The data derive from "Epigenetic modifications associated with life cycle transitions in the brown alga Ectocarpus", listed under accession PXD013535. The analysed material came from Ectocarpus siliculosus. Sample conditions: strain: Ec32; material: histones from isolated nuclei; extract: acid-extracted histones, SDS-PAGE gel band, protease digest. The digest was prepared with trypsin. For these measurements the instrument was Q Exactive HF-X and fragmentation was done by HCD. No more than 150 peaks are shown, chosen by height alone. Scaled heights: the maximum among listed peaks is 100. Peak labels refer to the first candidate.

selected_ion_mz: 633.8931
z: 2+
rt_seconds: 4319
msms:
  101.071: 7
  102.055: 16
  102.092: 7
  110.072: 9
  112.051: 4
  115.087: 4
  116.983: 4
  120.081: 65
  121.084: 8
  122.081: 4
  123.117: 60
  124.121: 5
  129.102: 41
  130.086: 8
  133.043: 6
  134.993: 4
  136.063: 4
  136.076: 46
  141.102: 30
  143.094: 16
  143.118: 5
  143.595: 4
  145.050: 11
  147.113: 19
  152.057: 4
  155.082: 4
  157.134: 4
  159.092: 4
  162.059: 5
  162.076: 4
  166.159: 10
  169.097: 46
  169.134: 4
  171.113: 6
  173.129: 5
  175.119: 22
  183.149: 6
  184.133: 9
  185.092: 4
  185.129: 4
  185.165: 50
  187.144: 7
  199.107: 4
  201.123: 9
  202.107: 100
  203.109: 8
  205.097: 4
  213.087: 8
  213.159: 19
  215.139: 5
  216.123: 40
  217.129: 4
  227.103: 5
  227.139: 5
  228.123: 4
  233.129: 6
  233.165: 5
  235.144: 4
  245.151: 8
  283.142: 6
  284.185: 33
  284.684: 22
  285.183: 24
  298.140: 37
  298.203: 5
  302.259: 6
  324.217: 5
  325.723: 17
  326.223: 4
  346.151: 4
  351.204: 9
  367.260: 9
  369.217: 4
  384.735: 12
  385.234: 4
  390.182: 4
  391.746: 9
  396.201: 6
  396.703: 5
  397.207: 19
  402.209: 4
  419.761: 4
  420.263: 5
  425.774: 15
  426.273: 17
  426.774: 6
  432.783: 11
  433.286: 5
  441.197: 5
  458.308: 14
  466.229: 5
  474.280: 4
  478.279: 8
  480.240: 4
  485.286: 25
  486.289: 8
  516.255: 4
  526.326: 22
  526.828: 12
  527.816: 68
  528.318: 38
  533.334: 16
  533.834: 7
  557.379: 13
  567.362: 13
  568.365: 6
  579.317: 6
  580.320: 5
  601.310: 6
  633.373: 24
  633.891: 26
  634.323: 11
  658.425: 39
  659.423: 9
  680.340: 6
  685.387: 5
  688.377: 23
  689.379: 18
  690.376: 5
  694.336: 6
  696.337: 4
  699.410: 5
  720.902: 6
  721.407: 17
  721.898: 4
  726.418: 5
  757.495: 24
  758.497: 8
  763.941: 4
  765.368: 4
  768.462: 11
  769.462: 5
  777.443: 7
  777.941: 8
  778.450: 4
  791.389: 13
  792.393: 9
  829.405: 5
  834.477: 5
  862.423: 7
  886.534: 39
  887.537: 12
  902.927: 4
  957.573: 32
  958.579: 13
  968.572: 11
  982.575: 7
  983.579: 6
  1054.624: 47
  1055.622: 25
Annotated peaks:
m/z 175.12: y1
m/z 458.31: y4
m/z 557.38: y5
m/z 658.43: y6
m/z 757.50: y7
m/z 886.53: y8
m/z 957.57: y9
m/z 1054.62: y10
m/z 527.82: y10++
m/z 213.16: b2
m/z 185.17: a2
m/z 633.89: precursor++
m/z 298.14: int PAE
m/z 397.21: int VPAE
m/z 102.06: E immonium
m/z 528.32: y10++ isotope
m/z 659.42: y6 isotope
m/z 758.50: y7 isotope
m/z 887.54: y8 isotope
m/z 958.58: y9 isotope
m/z 1055.62: y10 isotope
Potential peptides:
  IVPAEVTVGLLR, confident, 99%
Theoretical neutral mass: 1265.7707 Da | Precursor mass error: +0.7 ppm | Intensity explained: 29% | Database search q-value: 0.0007 | From protein: UMP-CMP kinase (Esi_0064_0085, D8LRC1) | Taxon: Ectocarpus siliculosus | Observed mass: 1265.772 Da | Order not shown by the fragments: I1-V2, G9-L11